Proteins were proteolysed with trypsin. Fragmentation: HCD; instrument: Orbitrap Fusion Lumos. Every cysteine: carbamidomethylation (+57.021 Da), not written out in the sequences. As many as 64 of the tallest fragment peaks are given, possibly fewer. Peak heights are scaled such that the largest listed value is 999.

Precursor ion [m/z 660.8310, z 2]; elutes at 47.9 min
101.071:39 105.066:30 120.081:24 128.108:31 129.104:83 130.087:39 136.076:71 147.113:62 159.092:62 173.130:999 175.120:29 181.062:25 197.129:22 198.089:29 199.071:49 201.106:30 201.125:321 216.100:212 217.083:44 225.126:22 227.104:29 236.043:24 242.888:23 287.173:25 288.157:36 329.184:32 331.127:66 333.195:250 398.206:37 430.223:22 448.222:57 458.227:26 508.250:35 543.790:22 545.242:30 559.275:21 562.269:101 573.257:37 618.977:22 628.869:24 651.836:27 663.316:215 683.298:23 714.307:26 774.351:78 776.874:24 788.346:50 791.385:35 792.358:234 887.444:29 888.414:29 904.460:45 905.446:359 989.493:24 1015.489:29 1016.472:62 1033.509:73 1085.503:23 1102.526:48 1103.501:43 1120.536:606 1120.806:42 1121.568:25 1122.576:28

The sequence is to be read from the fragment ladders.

The neutral mass calculated from the precursor m/z 660.8310 and charge 2+ is 1319.647 Da.

Reading the y ions from the C-terminus, with water plus a proton (19.018) as the start:
y1 147.113: +128.095 = K
y2 333.195: +186.082 = W
y3 448.222: +115.027 = D
y4 562.269: +114.047 = N
y5 663.316: +101.047 = T
y6 792.358: +129.042 = a gap consistent with E
y7 905.446: +113.088 = L/I
y8 1033.509: +128.063 = Q
y9 1120.536: +87.027 = S
From the end of the y ladder to the whole peptide (MH+): 200.12 = tentatively L/I + S, or T + V, order unknown

The b series goes from the N-terminus, and its starting value is a proton (1.007):
b2 201.125: +200.118 = tentatively L/I + S, or T + V, order unknown
b3 288.157: +87.032 = S

Together the steps give <200.118>SQL<129.042>TNDWK, with each open stretch written as its mass. I and L are not distinguished.

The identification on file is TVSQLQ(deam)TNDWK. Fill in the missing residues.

The gap of 200.118 is TV, calculated 200.116.
The gap of 129.042 is Q(deam), calculated 129.043.
Its calculated mass is 1319.636 Da, and the precursor gives 1319.647.

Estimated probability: 0.99
Peak labels: a2+ = 173.130, y9+ = 1120.536, y7+ = 905.446, b2+ = 201.125, y2+ = 333.195, y6+ = 792.358, y5+ = 663.316, internal-SQ = 216.100, y4+ = 562.269, y1-H2O+ = 129.104, y6-H2O+ = 774.351, y8+ = 1033.509, internal-TND = 331.127, y1+ = 147.113, imm W = 159.092, y8-NH3+ = 1016.472, y3+ = 448.222, y9-H2O+ = 1102.526, y9-NH3+ = 1103.501, imm Q = 101.071, y1-NH3+ = 130.087, b4-H2O+ = 398.206, b3+ = 288.157, y8-H2O++ = 508.250, internal-SQL = 329.184, y4-NH3+ = 545.242, y7-NH3+ = 888.414, internal-SQ-H2O = 198.089, y8-H2O+ = 1015.489, internal-SQLQ(deam) = 458.227